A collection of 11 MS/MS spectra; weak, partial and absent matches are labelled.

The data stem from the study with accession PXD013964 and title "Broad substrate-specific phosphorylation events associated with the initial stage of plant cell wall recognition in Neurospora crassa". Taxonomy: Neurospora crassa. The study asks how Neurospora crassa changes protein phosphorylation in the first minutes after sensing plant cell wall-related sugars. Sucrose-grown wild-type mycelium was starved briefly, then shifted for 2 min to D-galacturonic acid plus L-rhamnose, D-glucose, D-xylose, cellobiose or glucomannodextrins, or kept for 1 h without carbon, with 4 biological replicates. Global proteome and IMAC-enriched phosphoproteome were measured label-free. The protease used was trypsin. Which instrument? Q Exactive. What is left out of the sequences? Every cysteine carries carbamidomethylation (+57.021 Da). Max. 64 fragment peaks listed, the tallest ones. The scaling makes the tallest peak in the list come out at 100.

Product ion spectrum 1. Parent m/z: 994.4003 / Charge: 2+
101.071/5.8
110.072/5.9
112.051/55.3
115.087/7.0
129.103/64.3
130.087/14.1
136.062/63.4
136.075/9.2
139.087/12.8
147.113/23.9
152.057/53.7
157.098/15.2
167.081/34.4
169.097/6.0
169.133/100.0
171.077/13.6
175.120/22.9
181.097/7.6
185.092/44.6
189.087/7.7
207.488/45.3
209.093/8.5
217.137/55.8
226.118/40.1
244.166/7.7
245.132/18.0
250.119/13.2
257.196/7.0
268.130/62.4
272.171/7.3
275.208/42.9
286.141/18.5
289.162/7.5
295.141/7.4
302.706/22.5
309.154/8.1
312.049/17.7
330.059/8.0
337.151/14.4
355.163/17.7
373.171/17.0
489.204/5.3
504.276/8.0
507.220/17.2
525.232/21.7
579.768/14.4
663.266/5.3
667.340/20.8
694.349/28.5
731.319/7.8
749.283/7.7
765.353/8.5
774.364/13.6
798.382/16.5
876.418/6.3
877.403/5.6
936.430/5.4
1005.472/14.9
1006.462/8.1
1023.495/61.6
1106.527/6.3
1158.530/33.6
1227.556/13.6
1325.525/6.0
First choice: LMPST[Phospho]SST[Phospho]PQMYNDKK [outside chance]; LMPSTS[Phospho]ST[Phospho]PQMYNDKK [outside chance]; LMPS[Phospho]TSST[Phospho]PQMYNDKK [outside chance]; LMPSTSS[Phospho]T[Phospho]PQMYNDKK [outside chance]
Protein's organism: Neurospora crassa
Observed mass: 1986.786 Da
Fragment annotation (first sequence):
- immonium Q, 101.071
- y1-H2O, 129.103
- y1-NH3, 130.087
- immonium Y, 136.075
- y1, 147.113
- a2, 217.137
- b2, 245.132
- y2-H2O, 257.196
- y2, 275.208
- y4, 504.276
- y5, 667.340
- y6, 798.382
- y8-NH3, 1006.462
- y8, 1023.495
- y9-H3PO4, 1106.527

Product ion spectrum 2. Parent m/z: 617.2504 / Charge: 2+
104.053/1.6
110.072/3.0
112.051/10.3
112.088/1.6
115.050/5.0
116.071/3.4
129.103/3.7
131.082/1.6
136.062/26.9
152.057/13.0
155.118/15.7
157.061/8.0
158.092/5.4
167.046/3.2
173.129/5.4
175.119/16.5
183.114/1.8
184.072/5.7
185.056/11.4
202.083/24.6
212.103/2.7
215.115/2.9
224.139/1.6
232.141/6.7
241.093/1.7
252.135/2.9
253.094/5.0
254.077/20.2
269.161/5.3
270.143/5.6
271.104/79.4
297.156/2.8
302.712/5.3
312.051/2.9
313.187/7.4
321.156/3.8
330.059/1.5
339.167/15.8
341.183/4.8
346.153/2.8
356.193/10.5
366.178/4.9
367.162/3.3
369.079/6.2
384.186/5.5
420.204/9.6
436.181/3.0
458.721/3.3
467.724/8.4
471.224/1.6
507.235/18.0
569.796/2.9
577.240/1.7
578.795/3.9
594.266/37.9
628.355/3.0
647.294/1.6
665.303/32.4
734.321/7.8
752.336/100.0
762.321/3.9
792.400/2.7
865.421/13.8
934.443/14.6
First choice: SNS[Phospho]ISASSGMGR [secure]
Bond coverage: 9 of 11
Protein's organism: Neurospora crassa
Observed mass: 1232.486 Da
Fragment annotation:
- immonium M, 104.053
- immonium R-NH3, 112.088
- y1-NH3, 158.092
- y1, 175.119
- b2-H2O, 184.072
- b2-NH3, 185.056
- b2, 202.083
- y2-NH3, 215.115
- y2, 232.141
- b3-H3PO4, 271.104
- y3-NH3, 346.153
- b3, 369.079
- b4-H3PO4, 384.186
- y4, 420.204
- y10-H3PO4 2+, 467.724
- b5-H3PO4, 471.224
- y5, 507.235
- y6-NH3, 577.240
- y6, 594.266
- y7-H2O, 647.294
- y7, 665.303
- y8-H2O, 734.321
- y8, 752.336
- y9, 865.421
- y10-H3PO4, 934.443

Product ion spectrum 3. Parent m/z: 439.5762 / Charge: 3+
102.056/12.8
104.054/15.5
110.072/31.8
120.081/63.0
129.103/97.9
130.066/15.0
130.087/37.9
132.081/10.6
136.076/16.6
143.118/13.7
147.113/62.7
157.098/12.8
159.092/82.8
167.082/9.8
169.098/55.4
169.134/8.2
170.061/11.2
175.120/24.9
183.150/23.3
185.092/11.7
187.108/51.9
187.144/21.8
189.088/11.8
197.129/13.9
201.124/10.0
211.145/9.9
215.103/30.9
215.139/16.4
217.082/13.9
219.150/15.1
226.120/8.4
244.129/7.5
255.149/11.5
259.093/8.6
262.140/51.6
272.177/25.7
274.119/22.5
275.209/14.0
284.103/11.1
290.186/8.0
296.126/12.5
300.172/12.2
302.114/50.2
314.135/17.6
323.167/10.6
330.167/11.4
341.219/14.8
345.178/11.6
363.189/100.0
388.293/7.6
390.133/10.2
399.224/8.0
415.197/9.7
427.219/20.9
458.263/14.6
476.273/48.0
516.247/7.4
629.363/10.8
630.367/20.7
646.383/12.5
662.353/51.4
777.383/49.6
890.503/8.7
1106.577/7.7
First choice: IPSELMEEIKK [secure]
Bond coverage: 6 of 10
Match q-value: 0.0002
Protein's organism: Neurospora crassa
Observed mass: 1315.707 Da
Fragment annotation:
- immonium E, 102.056
- immonium M, 104.054
- y1-H2O, 129.103
- y1-NH3, 130.087
- y1, 147.113
- a2, 183.150
- b2, 211.145
- y2, 275.209
- y3, 388.293
- a4, 399.224
- b4, 427.219
- y5, 646.383
- y7, 890.503
- y9, 1106.577

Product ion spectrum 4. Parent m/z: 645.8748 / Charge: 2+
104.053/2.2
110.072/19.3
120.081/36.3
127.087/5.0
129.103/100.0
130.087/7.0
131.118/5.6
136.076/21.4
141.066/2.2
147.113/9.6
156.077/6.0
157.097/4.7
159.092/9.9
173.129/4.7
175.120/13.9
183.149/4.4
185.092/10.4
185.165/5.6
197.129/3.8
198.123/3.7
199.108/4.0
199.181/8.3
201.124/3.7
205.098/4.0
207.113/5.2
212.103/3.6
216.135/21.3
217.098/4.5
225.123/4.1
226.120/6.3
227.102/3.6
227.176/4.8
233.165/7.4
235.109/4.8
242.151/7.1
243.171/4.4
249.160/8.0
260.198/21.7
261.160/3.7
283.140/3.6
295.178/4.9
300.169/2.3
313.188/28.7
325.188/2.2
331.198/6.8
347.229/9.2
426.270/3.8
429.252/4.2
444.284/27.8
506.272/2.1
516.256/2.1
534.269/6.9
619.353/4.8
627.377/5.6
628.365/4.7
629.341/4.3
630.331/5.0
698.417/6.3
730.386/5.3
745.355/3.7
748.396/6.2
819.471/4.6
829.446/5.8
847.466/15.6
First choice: KGNSFITVPSKL [secure]
Bond coverage: 6 of 11
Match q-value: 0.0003
Protein's organism: Neurospora crassa
Observed mass: 1289.735 Da
Fragment annotation:
- immonium F, 120.081
- y2-NH3, 243.171
- y2, 260.198
- b3-NH3, 283.140
- int. PSK-H2O, 295.178
- b3, 300.169
- int. PSK, 313.188
- y3, 347.229
- y4-H2O, 426.270
- y4, 444.284
- a5, 506.272
- b5-H2O, 516.256
- b5, 534.269
- y6-NH3, 627.377
- b6-H2O, 629.341
- b6-NH3, 630.331
- b7-H2O, 730.386
- b7, 748.396
- a8, 819.471
- b8-H2O, 829.446
- b8, 847.466

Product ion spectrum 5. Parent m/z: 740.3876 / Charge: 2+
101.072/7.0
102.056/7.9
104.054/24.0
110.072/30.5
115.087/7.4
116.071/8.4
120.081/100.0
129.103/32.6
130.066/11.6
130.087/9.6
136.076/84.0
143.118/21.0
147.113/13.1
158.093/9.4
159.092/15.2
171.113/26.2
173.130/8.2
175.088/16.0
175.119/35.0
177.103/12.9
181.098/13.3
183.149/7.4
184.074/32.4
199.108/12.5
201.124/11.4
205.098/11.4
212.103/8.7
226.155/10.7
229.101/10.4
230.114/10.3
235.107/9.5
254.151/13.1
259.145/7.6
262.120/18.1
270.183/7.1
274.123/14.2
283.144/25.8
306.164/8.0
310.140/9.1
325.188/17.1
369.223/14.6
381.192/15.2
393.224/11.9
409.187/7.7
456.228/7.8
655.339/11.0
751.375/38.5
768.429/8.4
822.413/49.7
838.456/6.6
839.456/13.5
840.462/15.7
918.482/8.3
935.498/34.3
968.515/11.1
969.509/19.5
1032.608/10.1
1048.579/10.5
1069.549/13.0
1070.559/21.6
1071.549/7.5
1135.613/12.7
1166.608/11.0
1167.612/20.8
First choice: AAMASLIAGATEAFR [secure]
Bond coverage: 8 of 14
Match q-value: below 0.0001
Protein's organism: Neurospora crassa
Observed mass: 1478.761 Da
Fragment annotation:
- immonium E, 102.056
- immonium M, 104.054
- a2, 115.087
- immonium F, 120.081
- y1-NH3, 158.093
- y1, 175.119
- int. GAT-H2O, 212.103
- int. GAT, 230.114
- b3, 274.123
- y3, 393.224
- y7, 751.375
- y8, 822.413
- y9, 935.498
- y10, 1048.579
- y11, 1135.613

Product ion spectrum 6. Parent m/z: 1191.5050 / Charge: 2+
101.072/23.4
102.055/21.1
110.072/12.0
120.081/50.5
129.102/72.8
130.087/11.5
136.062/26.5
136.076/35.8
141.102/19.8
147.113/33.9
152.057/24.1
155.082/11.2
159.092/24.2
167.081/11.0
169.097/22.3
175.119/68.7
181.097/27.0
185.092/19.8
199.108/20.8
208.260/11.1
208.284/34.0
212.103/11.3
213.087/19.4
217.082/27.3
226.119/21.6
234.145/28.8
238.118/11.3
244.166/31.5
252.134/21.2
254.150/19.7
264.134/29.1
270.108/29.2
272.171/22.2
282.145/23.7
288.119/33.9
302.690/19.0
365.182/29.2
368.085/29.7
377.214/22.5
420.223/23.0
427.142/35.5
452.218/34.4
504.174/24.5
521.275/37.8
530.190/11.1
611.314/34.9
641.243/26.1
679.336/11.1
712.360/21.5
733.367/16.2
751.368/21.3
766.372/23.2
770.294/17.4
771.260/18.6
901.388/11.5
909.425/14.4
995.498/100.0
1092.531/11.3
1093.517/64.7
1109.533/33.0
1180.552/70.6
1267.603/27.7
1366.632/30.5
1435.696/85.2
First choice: SEAVT[Phospho]PTT[Phospho]PASANPWTSFTTR [favoured]; SEAVT[Phospho]PT[Phospho]TPASANPWTSFTTR [outside chance]; S[Phospho]EAVTPTT[Phospho]PASANPWTSFTTR [outside chance]; S[Phospho]EAVT[Phospho]PTTPASANPWTSFTTR [outside chance]
Protein's organism: Neurospora crassa
Observed mass: 2380.995 Da
Fragment annotation (first sequence):
- immonium E, 102.055
- immonium F, 120.081
- immonium W, 159.092
- y1, 175.119
- b2, 217.082
- b3-H2O, 270.108
- b3, 288.119
- y3, 377.214
- y5, 611.314
- y6, 712.360
- y8, 995.498
- y9, 1109.533
- y11, 1267.603
- y13, 1435.696

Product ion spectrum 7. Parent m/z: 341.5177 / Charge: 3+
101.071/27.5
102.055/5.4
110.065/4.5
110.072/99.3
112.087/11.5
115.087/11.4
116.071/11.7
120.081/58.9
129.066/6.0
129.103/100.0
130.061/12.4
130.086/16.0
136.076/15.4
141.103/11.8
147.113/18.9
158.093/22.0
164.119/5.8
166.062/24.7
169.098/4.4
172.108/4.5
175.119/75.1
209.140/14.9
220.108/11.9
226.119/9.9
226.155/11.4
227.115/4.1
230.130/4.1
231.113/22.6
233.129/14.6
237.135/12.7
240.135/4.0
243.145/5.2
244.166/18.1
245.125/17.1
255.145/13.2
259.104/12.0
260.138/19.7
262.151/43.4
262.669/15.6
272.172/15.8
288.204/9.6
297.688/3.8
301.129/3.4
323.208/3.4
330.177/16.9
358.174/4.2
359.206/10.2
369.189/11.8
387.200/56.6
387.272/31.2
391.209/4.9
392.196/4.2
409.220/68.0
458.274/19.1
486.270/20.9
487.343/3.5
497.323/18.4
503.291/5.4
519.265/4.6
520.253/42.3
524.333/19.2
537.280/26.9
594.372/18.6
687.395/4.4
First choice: KSGGGVQFSR [secure]
Bond coverage: 6 of 9
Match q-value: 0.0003
Protein's organism: Neurospora crassa
Observed mass: 1021.531 Da
Fragment annotation:
- immonium Q, 101.071
- immonium R-NH3, 112.087
- immonium F, 120.081
- y1-NH3, 158.093
- y1, 175.119
- y2-NH3, 245.125
- b3-H2O, 255.145
- int. SGGG, 259.104
- y4-H2O 2+, 260.138
- y2, 262.151
- b4, 330.177
- a5, 359.206
- b5-H2O, 369.189
- b5, 387.200
- y3-H2O, 391.209
- y3-NH3, 392.196
- y3, 409.220
- a6, 458.274
- b6, 486.270
- y4-H2O, 519.265
- y4-NH3, 520.253
- y4, 537.280

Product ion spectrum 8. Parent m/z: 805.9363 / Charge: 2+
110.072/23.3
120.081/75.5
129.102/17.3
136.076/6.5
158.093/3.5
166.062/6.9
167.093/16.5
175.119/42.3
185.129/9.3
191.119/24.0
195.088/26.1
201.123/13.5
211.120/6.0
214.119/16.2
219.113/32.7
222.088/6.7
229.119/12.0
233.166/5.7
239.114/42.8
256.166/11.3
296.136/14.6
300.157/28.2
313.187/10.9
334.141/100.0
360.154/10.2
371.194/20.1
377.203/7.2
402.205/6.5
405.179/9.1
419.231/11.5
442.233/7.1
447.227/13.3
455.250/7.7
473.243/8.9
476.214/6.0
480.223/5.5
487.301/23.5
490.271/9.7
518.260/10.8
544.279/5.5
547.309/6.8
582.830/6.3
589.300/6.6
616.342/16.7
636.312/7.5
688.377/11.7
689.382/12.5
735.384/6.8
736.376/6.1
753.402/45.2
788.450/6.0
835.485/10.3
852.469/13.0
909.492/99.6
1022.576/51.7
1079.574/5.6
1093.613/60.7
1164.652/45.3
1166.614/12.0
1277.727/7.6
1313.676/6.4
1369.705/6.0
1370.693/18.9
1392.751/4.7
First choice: FADLAALGVHENVVR [secure]
Bond coverage: 11 of 14
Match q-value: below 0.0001
Protein's organism: Neurospora crassa
Observed mass: 1609.858 Da
Fragment annotation:
- immonium H, 110.072
- immonium F, 120.081
- y1-NH3, 158.093
- y1, 175.119
- int. LA, 185.129
- a2, 191.119
- int. DL-CO, 201.123
- int. NV, 214.119
- b2, 219.113
- int. DL, 229.119
- int. LAA, 256.166
- int. ADL, 300.157
- int. NVV, 313.187
- b3, 334.141
- int. ADLA, 371.194
- a4, 419.231
- int. ENVV, 442.233
- b4, 447.227
- y8 2+, 455.250
- int. VHEN, 480.223
- y4, 487.301
- b5, 518.260
- y10 2+, 547.309
- y11 2+, 582.830
- b6, 589.300
- y5, 616.342
- y13-NH3 2+, 688.377
- y6-H2O, 735.384
- y6-NH3, 736.376
- y6, 753.402
- y7, 852.469
- y8, 909.492
- y9, 1022.576
- y10, 1093.613
- y11, 1164.652
- y12, 1277.727
- y13, 1392.751

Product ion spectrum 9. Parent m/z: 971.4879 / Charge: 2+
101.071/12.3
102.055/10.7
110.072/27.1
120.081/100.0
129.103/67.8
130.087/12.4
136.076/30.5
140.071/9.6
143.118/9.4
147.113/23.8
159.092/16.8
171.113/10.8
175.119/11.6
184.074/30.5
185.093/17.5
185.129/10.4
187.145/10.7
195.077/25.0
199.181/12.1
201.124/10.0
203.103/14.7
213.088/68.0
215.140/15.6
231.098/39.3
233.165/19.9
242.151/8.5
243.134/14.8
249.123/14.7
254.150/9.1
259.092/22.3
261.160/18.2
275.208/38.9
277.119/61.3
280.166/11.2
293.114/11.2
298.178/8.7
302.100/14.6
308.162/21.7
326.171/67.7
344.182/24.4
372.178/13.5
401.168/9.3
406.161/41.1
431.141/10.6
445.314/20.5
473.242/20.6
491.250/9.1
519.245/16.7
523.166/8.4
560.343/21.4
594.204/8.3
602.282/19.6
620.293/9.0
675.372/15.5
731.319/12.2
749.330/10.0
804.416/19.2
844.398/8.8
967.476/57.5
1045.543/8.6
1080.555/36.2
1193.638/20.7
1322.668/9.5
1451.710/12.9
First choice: ETLFEELLYEDDAVKK [secure]
Bond coverage: 13 of 15
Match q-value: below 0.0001
Protein's organism: Neurospora crassa
Observed mass: 1940.961 Da
Fragment annotation:
- a1, 102.055
- immonium F, 120.081
- y1-H2O, 129.103
- y1-NH3, 130.087
- immonium Y, 136.076
- int. AV-CO, 143.118
- y1, 147.113
- int. AV, 171.113
- int. TL-CO, 187.145
- a2, 203.103
- b2-H2O, 213.088
- int. TL, 215.140
- b2, 231.098
- int. LF-CO, 233.165
- int. EL, 243.134
- int. FE-CO, 249.123
- int. EE, 259.092
- int. LF, 261.160
- y2, 275.208
- int. FE, 277.119
- int. YE, 293.114
- int. DDA, 302.100
- b3-H2O, 326.171
- b3, 344.182
- int. EEL, 372.178
- int. DDAV, 401.168
- int. FEE, 406.161
- int. EDDA, 431.141
- y4, 445.314
- b4-H2O, 473.242
- b4, 491.250
- int. LFEE, 519.245
- int. YEDD, 523.166
- y5, 560.343
- b5-H2O, 602.282
- b5, 620.293
- y6, 675.372
- b6-H2O, 731.319
- b6, 749.330
- y7, 804.416
- b7-H2O, 844.398
- y8, 967.476
- y9, 1080.555
- y10, 1193.638
- y11, 1322.668
- y12, 1451.710

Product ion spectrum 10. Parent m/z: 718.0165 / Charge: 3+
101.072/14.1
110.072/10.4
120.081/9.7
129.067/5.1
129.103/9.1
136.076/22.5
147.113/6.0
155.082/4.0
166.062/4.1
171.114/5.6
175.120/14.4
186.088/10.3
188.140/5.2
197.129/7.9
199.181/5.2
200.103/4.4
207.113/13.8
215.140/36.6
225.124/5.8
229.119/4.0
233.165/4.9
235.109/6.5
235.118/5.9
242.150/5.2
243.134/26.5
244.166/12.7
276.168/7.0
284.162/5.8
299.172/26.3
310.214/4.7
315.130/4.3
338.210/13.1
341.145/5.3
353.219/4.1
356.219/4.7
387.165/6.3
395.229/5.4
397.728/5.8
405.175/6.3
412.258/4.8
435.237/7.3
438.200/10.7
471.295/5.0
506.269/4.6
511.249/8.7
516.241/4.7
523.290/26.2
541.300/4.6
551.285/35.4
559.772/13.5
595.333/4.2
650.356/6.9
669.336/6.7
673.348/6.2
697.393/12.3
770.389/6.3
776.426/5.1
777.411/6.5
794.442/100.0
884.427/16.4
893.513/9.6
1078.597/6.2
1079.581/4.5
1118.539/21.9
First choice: AYSTILAGAADPHNTYAPYR [secure]
Bond coverage: 10 of 19
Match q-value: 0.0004
Protein's organism: Neurospora crassa
Observed mass: 2151.028 Da
Fragment annotation:
- immonium H, 110.072
- immonium Y, 136.076
- y1, 175.120
- int. AGA, 200.103
- a2, 207.113
- b2, 235.109
- int. LAG, 242.150
- int. GAAD, 315.130
- b4-H2O, 405.175
- y3, 435.237
- y4, 506.269
- y8 2+, 511.249
- y9 2+, 559.772
- y5, 669.336
- y6, 770.389
- b8, 777.411
- y7, 884.427
- y9, 1118.539

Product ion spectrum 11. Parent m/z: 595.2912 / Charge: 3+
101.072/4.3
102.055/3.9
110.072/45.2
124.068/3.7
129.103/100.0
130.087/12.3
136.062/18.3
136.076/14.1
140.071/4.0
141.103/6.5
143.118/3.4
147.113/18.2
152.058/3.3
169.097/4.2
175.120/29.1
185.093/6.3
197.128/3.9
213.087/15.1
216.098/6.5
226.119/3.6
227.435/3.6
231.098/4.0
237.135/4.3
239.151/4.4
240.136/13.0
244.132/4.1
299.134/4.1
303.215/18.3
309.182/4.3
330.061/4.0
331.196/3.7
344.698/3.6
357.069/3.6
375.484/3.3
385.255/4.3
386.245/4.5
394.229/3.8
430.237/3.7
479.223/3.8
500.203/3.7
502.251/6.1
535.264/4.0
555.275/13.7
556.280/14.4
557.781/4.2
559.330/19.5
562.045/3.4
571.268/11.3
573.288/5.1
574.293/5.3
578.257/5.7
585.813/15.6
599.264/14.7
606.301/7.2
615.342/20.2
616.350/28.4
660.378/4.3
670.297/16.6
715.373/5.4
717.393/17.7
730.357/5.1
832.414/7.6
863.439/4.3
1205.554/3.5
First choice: SQM[Oxidation]HVAPANDGTGAQKR [secure]
Bond coverage: 9 of 16
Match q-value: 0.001
Protein's organism: Neurospora crassa
Observed mass: 1782.852 Da
Fragment annotation:
- immonium Q, 101.072
- immonium H, 110.072
- y1, 175.120
- b2, 216.098
- int. APA, 240.136
- b3-CH4SO, 299.134
- y2, 303.215
- b5-CH4SO, 535.264
- y11 2+, 557.781
- y5, 559.330
- a5, 571.268
- b5, 599.264
- b6-CH4SO, 606.301
- y6, 660.378
- b6, 670.297
- y7, 717.393
- y8, 832.414